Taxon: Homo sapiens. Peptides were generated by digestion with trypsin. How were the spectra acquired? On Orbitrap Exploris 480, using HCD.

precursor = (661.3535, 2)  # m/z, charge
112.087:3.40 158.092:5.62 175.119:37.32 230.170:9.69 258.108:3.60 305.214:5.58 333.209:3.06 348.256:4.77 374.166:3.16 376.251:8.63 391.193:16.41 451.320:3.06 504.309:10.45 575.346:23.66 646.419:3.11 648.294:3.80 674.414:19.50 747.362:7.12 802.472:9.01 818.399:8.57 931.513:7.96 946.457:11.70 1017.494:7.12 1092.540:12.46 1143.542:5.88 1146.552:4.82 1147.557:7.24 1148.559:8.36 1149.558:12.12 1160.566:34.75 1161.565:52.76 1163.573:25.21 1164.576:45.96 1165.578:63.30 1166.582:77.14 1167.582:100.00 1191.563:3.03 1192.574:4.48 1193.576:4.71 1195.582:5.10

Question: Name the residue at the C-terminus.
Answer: R (arginine).

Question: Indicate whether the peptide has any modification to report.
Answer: Yes. To report: a TMTpro tag on the N-terminus.

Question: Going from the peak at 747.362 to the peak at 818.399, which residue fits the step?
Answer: That is a gap of 71.037, so it matches alanine (A) (residue mass 71.037).

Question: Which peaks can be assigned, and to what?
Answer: [(175.119, "y1 +R"), (391.193, "y3 +SE"), (648.294, "y5 +QE"), (747.362, "y6 +V"), (818.399, "y7 +A"), (946.457, "y8 +Q"), (376.251, "b1 +(tmtpro)-A"), (504.309, "b2 +Q"), (575.346, "b3 +A"), (674.414, "b4 +V"), (802.472, "b5 +Q"), (931.513, "b6 +E"), (158.092, "y1-NH3"), (374.166, "y3-NH3"), (348.256, "a1"), (646.419, "a4"), (112.087, "imm. R-NH3"), (305.214, "cleaved tag")]

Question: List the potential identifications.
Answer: (tmtpro)-AQAVQESER
Match confidence: 99%
Other possibilities: nothing close

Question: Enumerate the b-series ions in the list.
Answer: b1, b2, b3, b4, b5 and b6.